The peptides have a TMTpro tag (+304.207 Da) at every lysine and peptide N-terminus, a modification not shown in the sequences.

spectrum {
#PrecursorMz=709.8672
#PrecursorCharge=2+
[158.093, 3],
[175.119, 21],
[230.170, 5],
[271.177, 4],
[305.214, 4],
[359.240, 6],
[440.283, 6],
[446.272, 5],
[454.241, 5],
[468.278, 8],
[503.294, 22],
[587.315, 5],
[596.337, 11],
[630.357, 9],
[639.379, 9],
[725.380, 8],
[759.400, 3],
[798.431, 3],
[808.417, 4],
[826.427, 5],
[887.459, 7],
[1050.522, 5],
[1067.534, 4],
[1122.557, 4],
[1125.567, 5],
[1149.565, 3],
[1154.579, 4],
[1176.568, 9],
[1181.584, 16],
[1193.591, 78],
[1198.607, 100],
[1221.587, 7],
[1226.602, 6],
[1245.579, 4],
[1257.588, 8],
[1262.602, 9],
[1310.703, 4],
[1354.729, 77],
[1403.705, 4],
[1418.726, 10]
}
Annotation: {"158.093": "y1-NH3", "175.119": "y1", "271.177": "y2-NH3", "305.214": "whole tag", "359.240": "y3", "440.283": "a1", "446.272": "y4", "468.278": "b1", "596.337": "b2", "630.357": "y6-CH4SO", "725.380": "b3", "759.400": "y7-CH4SO", "798.431": "a4", "808.417": "b4-H2O", "826.427": "b4", "887.459": "y8-CH4SO", "1067.534": "b7-CH4SO", "1226.602": "b8-H2O", "1418.726": "prec"}
Proposed sequence: YQETM[Oxidation]SAIR (prob. 99%)
Elemental formula: C54[13C]7H100N14[15N]2O20S; Theoretical neutral mass: 1417.7196 Da; Explained intensity: 25%; Backbone bonds with an ion: 7 of 8; Neutral mass: 1417.720 Da; Residues whose order the peaks leave open: A7-I8

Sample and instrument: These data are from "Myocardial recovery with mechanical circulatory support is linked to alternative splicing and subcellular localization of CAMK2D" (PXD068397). Sample origin: Homo sapiens. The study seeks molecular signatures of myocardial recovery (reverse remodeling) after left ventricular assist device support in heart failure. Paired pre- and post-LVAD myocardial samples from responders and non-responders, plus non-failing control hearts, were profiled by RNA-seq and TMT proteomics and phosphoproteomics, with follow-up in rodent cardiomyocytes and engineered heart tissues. The protease here was trypsin. Note that the instrument was Q Exactive HF-X. The software merged each recognised isotope cluster into one peak at charge 1.